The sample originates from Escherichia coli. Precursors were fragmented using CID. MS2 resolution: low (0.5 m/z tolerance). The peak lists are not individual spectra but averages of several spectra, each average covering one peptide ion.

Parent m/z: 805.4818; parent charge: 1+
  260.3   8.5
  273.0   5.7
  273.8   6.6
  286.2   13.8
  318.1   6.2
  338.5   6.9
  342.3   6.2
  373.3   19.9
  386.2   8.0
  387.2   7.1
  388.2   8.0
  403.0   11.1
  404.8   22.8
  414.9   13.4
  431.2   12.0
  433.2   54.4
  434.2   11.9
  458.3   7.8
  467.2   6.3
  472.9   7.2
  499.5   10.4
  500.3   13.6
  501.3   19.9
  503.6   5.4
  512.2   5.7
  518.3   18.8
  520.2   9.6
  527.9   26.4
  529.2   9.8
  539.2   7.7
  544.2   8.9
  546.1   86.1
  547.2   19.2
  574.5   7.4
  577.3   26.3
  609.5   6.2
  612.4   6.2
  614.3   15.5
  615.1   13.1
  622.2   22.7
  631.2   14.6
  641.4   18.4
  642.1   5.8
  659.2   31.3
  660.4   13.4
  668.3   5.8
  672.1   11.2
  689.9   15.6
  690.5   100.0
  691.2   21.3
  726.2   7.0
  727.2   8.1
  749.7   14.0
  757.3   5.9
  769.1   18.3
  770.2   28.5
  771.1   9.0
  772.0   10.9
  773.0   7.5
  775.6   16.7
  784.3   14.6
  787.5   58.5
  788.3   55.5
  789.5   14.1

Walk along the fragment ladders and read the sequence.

From precursor m/z 805.4818 and charge 1+, the neutral mass comes to 804.475 Da.

In the y series, reading runs from the C-terminus and begins at water plus a proton (19.018):
y2 260.3: +241.3 = a gap consistent with K/Q + L/I
y3 373.3: +113.0 = L/I
y4 520.2: +146.9 = F
y5 577.3: +57.1 = G
y6 690.5: +113.2 = L/I
Remaining mass between the last y ion and MH+: 115.0 = D

The b-ion series, read from the N-terminus, with a start of 1.007 (one proton):
b(n) 286.2: +285.2 = a gap consistent with E + R, or V + W
b(n) 433.2: +147.0 = F
b(n) 546.1: +112.9 = L/I
b(n) 659.2: +113.1 = L/I
Step from the final b ion to the whole peptide (MH+ - H2O): 128.3 = K/Q

It matches DIGFILK, which is 804.475 Da by calculation. Note that the steps do not separate L from I or K from Q.

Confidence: 0.99
Assigned peaks: 260.3 y2+ | 373.3 y3+ | 520.2 y4+ | 577.3 y5+ | 690.5 y6+ | 286.2 b3+ | 433.2 b4+ | 546.1 b5+ | 659.2 b6+ | 641.4 b6-H2O+ | 518.3 a5+ | 787.5 precursor-H2O+ | 434.2 b4+ isotope | 547.2 b5+ isotope